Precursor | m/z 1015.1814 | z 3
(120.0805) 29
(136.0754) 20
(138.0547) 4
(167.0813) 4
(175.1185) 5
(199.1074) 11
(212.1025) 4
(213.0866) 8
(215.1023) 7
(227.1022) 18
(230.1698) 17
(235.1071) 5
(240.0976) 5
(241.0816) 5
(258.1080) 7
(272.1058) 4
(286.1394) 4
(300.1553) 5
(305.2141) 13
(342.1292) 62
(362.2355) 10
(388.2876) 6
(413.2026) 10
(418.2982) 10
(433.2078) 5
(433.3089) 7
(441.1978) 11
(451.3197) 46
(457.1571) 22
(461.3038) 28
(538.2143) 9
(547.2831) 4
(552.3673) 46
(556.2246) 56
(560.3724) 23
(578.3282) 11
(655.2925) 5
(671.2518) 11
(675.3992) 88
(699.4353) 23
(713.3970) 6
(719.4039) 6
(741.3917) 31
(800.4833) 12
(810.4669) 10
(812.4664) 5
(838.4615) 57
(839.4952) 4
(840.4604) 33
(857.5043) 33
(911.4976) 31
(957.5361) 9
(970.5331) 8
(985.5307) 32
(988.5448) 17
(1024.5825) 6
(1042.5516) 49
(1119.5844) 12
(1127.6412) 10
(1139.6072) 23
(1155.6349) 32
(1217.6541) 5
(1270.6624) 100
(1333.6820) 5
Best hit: [TMTpro]-GVVDYFGLDPEDVDVMMGTFTK[TMTpro] - firm
Formula: C125[13C]14H213N25[15N]4O42S2 | Theoretical neutral mass: 3042.5215 Da | Cleavages seen: 17 of 21 | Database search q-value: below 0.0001 | Neutral mass: 3042.522 Da | Order not shown by the fragments: P10-V13, D14-V15
Annotation:
1270.6624,b9
675.3992,b4
342.1292,internal DPE
838.4615,b5
556.2246,internal PEDVD
1042.5516,b7
552.3673,y2
451.3197,y1
857.5043,y5
1155.6349,b8
985.5307,b6
120.0805,F immonium
461.3038,b2
560.3724,b3
699.4353,y3
457.1571,internal DPED
136.0754,Y immonium
227.1022,internal PE
988.5448,y6
305.2141,intact tag
1119.5844,y7
800.4833,y4
199.1074,internal PE-CO
441.1978,internal PEDV
362.2355,b1
1127.6412,a8
810.4669,a5
957.5361,a6
213.0866,internal DP
970.5331,y6-H2O
433.3089,a2
215.1023,internal VD
655.2925,internal PEDVDV
433.2078,internal FGLD
1333.6820,y9
839.4952,y5-H2O
286.1394,internal GLD

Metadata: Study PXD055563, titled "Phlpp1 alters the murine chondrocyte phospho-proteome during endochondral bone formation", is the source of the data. In terms of species, the sample is from Mus musculus. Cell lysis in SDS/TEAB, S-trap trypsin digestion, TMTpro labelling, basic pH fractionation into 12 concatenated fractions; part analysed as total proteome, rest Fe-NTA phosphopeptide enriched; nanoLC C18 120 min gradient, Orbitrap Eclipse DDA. Recorded for this sample: material: chondrocytes; extract: total protein (unenriched); fraction: 06. The protease here was trypsin.